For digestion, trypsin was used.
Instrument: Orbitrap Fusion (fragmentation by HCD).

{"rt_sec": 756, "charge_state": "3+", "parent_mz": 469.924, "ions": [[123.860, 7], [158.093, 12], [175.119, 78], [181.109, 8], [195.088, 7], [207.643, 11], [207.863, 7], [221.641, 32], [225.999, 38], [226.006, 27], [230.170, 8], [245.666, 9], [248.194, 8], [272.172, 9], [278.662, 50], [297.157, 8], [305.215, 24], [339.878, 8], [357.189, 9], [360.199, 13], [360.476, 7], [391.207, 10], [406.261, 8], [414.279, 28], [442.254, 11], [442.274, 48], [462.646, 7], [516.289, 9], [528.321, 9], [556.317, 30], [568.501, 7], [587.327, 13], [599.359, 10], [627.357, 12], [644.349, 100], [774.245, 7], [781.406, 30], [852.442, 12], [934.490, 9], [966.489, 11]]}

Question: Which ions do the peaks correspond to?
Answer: y1 +R = 175.119 | y5 = 516.289 | y6 +A = 587.327 | y7 +G = 644.349 | y8 +H = 781.406 | y8^2 = 391.207 | y9 +A = 852.442 | y10 +N = 966.489 | b1 +[TMTpro]-H = 442.274 | b1^2 = 221.641 | b2 +N = 556.317 | b2^2 = 278.662 | b3 +A = 627.357 | y1-17 = 158.093 | a1 = 414.279 | a2 = 528.321 | a3 = 599.359 | int HG = 195.088 | cleaved tag = 305.215

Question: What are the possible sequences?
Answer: [TMTpro]-HNAHGAGNGLR
Match confidence: very high, 99%

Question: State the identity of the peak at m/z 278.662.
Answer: The ion at m/z 278.662 is b2^2, corresponding to the first 2 residues (HN), charge 2+.

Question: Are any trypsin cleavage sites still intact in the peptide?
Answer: Missed cleavages: none.

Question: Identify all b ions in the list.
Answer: b1, b2 and b3.